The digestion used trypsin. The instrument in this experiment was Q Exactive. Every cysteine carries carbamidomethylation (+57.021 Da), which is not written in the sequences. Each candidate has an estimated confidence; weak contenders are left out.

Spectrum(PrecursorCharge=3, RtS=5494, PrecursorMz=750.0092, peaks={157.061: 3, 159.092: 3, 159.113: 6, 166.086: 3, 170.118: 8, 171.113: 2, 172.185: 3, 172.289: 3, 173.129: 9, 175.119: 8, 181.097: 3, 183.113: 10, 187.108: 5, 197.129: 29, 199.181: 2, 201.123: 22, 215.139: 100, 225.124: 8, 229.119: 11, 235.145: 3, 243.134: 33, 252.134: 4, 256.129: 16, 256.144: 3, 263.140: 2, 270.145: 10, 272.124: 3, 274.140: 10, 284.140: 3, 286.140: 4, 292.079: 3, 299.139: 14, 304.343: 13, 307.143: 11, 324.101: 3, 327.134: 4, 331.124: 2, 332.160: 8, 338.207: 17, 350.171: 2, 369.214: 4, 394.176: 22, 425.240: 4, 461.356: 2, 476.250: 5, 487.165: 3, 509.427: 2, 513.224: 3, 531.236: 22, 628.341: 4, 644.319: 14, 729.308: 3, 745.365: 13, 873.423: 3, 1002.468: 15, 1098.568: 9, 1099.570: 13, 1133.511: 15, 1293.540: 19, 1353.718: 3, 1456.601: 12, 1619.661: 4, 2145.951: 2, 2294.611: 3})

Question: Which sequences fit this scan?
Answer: EILSSVYYCMEQTLHSCK (99%)

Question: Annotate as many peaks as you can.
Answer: 159.113 = SV-CO internal; 173.129 = LS-CO internal; 183.113 = LS-H2O internal; 187.108 = SV internal; 201.123 = LS internal; 215.139 = a2; 225.124 = b2-H2O; 235.145 = VY-CO internal; 243.134 = b2; 256.129 = SSV-H2O internal; 263.140 = VY internal; 274.140 = SSV internal; 292.079 = CM internal; 299.139 = YY-CO internal; 307.143 = y2; 324.101 = YC internal; 327.134 = YY internal; 332.160 = SVY-H2O internal; 338.207 = b3-H2O; 350.171 = SVY internal; 394.176 = y3; 425.240 = b4-H2O; 487.165 = YYC internal; 513.224 = y4-H2O; 531.236 = y4; 644.319 = y5; 745.365 = y6; 873.423 = y7; 1002.468 = y8; 1133.511 = y9; 1293.540 = y10; 1456.601 = y11; 1619.661 = y12

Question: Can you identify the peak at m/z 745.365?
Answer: Assignment for m/z 745.365: y6, i.e. the last 6 residues (TLHSCK), charge 1+.

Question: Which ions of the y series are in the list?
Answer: y2, y3, y4, y5, y6, y7, y8, y9, y10, y11 and y12.

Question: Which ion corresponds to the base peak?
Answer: The annotation at m/z 215.139 is a2, which stands for the first 2 residues (EI), charge 1+, minus CO.

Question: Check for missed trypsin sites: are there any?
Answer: No, none.